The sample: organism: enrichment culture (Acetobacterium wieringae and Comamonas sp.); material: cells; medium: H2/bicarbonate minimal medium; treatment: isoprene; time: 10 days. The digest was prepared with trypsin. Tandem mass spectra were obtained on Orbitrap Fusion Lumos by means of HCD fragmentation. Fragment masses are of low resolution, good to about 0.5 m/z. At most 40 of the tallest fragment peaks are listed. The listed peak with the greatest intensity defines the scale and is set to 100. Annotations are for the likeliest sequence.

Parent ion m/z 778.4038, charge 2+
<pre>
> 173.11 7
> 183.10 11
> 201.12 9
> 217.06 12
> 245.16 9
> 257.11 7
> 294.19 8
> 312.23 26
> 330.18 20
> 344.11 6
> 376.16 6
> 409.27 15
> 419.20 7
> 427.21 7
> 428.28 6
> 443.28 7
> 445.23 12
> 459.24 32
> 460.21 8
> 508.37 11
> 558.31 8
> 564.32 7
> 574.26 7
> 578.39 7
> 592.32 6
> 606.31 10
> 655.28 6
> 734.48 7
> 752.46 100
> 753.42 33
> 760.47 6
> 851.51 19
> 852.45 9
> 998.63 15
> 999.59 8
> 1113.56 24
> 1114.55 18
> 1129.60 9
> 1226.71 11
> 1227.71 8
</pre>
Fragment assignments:
| m/z | ion |
|---|---|
| 294.19 | y2 |
| 409.27 | y3 |
| 508.37 | y4 |
| 655.28 | y5 |
| 752.46 | y6 |
| 851.51 | y7 |
| 998.63 | y8 |
| 1113.56 | y9 |
| 1226.71 | y10 |
| 201.12 | b2 |
| 330.18 | b3 |
| 443.28 | b4 |
| 558.31 | b5 |
| 734.48 | y6-H2O |
| 183.10 | b2-H2O |
| 312.23 | b3-H2O |
| 1129.60 | b10-H2O |
| 173.11 | a2 |
| 753.42 | y6+i |
| 852.45 | y7+i |
| 999.59 | y8+i |
| 1114.55 | y9+i |
| 1227.71 | y10+i |
Possible peptides:
* ISELDFVPFVDFK (confidence 99%)
Chemical formula: C76H110N14O21 | Error: -2.5 ppm | Matched intensity: 71% | Bond coverage: 10 of 12 | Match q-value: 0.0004 | Precursor neutral mass: 1554.793 Da | Order taken from the database: I1-S2, F12-K13